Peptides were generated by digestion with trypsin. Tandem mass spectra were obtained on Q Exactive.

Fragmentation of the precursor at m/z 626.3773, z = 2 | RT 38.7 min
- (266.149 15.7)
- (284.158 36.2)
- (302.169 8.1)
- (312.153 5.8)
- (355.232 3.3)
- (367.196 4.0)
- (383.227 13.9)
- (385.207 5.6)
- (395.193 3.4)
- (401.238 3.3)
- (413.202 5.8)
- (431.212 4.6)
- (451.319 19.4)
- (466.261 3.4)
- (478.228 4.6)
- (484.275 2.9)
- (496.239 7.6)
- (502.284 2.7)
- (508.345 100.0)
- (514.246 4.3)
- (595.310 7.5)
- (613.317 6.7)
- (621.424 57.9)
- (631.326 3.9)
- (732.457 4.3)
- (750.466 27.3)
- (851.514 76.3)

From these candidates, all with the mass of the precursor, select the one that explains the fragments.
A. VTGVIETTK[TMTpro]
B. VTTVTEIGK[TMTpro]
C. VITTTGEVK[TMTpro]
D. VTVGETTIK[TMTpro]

It is B, VTTVTEIGK[TMTpro].

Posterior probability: 99%
Peak identities:
ion	m/z
y1	451.319
y2	508.345
y3	621.424
y4	750.466
y5	851.514
b3	302.169
b4	401.238
b5	502.284
b6	631.326
y4-H2O	732.457
b3-H2O	284.158
b4-H2O	383.227
b5-H2O	484.275
b6-H2O	613.317
internal-TVTE	431.212